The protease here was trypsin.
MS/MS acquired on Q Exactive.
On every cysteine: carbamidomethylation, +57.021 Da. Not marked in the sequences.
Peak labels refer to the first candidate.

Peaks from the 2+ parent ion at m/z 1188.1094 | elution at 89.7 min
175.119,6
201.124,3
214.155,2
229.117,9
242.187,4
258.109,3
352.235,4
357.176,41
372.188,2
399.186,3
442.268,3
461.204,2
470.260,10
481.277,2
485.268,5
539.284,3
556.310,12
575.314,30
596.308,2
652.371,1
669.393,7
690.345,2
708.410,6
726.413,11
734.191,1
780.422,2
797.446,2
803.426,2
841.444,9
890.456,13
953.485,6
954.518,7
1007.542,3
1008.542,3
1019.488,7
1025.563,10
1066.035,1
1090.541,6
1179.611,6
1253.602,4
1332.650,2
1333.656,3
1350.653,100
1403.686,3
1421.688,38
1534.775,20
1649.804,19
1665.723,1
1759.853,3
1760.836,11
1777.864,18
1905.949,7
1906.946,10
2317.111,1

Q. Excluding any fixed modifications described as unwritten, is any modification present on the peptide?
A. No, nothing to report.

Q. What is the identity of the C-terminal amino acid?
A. Residue: arginine (R).

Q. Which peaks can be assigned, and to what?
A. {"175.119": "y1 +R", "575.314": "y5", "690.345": "y6 +D", "803.426": "y7 +L", "890.456": "y8 +S", "1090.541": "y10 +AE", "1253.602": "y11 +Y", "1350.653": "y12 +P", "1421.688": "y13 +A", "1534.775": "y14 +L", "1649.804": "y15 +D", "1777.864": "y16 +Q", "1905.949": "y17 +K", "953.485": "y17(2+)", "229.117": "b2 +VE", "357.176": "b3 +Q", "470.260": "b4 +L", "726.413": "b6 +KQ", "841.444": "b7 +D", "954.518": "b8 +L", "1025.563": "b9 +A", "1332.650": "y12-H2O", "1403.686": "y13-H2O", "1759.853": "y16-H2O", "1760.836": "y16-NH3", "708.410": "b6-H2O", "1007.542": "b9-H2O", "1008.542": "b9-NH3", "201.124": "a2", "442.268": "a4", "242.187": "internal LK", "258.109": "internal EQ", "372.188": "internal KQD", "461.204": "internal PYAE", "485.268": "internal LKQD", "1906.946": "y17 iso1"}

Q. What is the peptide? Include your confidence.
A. VEQLKQDLAPYAESLDSEALR
Estimated probability: 99%